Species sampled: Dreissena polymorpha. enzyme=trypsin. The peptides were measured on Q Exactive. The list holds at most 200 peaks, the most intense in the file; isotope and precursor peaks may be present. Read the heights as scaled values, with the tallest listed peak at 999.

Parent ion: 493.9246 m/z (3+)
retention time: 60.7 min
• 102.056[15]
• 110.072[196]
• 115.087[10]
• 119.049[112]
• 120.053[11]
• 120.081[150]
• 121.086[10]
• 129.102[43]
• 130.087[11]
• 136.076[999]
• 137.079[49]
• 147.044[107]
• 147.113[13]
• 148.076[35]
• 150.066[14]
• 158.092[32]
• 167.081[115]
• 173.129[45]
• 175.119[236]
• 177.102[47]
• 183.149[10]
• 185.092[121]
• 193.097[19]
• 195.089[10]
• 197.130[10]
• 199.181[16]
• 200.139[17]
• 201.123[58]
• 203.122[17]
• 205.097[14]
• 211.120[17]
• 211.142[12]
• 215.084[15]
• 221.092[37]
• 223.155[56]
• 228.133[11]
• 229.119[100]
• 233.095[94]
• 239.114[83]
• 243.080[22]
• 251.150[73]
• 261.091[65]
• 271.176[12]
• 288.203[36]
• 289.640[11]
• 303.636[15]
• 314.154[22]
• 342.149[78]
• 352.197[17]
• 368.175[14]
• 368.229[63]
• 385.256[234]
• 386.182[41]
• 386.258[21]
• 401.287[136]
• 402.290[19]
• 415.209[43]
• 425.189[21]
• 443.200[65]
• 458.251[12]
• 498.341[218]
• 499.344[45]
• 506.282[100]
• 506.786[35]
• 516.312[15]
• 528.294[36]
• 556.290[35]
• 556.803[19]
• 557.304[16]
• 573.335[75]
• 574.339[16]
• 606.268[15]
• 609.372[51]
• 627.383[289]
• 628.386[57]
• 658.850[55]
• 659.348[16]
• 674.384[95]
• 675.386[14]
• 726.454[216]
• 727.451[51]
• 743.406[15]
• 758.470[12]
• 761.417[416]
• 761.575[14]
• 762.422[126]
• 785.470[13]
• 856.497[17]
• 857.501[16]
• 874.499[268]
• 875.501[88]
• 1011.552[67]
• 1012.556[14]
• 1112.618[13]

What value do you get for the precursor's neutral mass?
1478.752 Da, the result of (m/z minus 1.00728) times 3.

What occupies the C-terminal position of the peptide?
R, arginine.

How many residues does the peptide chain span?
13 amino acid residues.

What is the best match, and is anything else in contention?
YGFTHLSTGDLLR
Reliability: confident

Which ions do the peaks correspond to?
110.072 (immonium H), 120.081 (immonium F), 121.086 (immonium F 13C), 136.076 (immonium Y), 137.079 (immonium Y 13C), 158.092 (y1-NH3), 173.129 (internal LS-CO), 175.119 (y1), 177.102 (internal GF-CO), 193.097 (a2), 201.123 (internal LS), 205.097 (internal GF), 211.120 (internal TH-CO), 221.092 (b2), 223.155 (internal HL-CO), 229.119 (internal DL), 239.114 (internal TH), 251.150 (internal HL), 271.176 (y2-NH3), 288.203 (y2), 303.636 (b5^2), 352.197 (internal THL), 368.175 (internal FTH-H2O), 386.182 (internal FTH), 401.287 (y3), 402.290 (y3 13C), 443.200 (internal GFTH), 506.282 (y9^2), 506.786 (y9^2 13C), 516.312 (y4), 556.803 (y10^2), 557.304 (y10^2 13C), 573.335 (y5), 574.339 (y5 13C), 606.268 (b5), 658.850 (y12^2), 659.348 (y12^2 13C), 674.384 (y6), 675.386 (y6 13C), 743.406 (y7-H2O), 761.417 (y7), 762.422 (y7 13C), 856.497 (y8-H2O), 857.501 (y8-H2O 13C), 874.499 (y8), 875.501 (y8 13C), 1011.552 (y9), 1012.556 (y9 13C), 1112.618 (y10)

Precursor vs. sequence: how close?
Calculation gives m/z 493.9245, hence an error of +0.1 ppm.

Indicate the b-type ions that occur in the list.
b2 and b5.